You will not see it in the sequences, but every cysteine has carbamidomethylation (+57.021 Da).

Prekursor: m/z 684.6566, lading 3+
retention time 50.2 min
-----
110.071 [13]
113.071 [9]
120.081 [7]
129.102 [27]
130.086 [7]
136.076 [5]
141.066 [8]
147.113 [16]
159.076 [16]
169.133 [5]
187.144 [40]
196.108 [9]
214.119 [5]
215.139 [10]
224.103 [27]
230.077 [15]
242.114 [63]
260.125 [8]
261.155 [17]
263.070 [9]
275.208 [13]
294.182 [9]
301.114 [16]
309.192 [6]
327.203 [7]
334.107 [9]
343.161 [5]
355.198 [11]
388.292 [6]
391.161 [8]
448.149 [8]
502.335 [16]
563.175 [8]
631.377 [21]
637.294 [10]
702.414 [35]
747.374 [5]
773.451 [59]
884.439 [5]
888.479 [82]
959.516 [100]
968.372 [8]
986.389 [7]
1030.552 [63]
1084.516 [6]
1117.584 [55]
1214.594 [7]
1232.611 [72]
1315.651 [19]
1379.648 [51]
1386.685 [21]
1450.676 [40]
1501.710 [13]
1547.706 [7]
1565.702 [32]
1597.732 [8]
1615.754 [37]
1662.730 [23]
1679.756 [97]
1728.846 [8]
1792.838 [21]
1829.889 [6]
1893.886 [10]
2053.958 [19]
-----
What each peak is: 959.516 y9, 1679.756 y16, 888.479 y8, 1232.611 y12, 242.114 b3-H2O, 1030.552 y10, 773.451 y7, 1117.584 y11, 1379.648 y13, 1450.676 y14, 187.144 internal-TI-CO, 1615.754 y16-CH4SO, 702.414 y6, 1565.702 y15, 129.102 y1-H2O, 1662.730 y16-NH3, 1386.685 y14-CH4SO, 631.377 y5, 1792.838 y17, 1315.651 y13-CH4SO, 301.114 internal-NDA, 502.335 y4, 159.076 b2, 147.113 y1, 230.077 internal-ND, 1501.710 y15-CH4SO, 275.208 y2, 355.198 b4-H2O, 1893.886 y18, 215.139 internal-TI, 334.107 internal-DAM[Oxidation], 263.070 internal-M[Oxidation]D, 260.125 b3, 1728.846 y17-CH4SO, 141.066 b2-H2O, 448.149 internal-NDAM[Oxidation], 1547.706 y15-H2O, 1214.594 y12-H2O, 130.086 y1-NH3, 388.292 y3, 1829.889 y18-CH4SO, 343.161 internal-IND
Top candidate: GTTINDAM[Oxidation]DSAADAAENLKK
How sure: firm, 99%
Modifications: oxidation on M8; Calculated monoisotopic mass: 2050.9477 Da; Measured neutral mass: 2050.948 Da

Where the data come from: Enzymatic digestion was performed using trypsin. The data come from Orbitrap Exploris 480.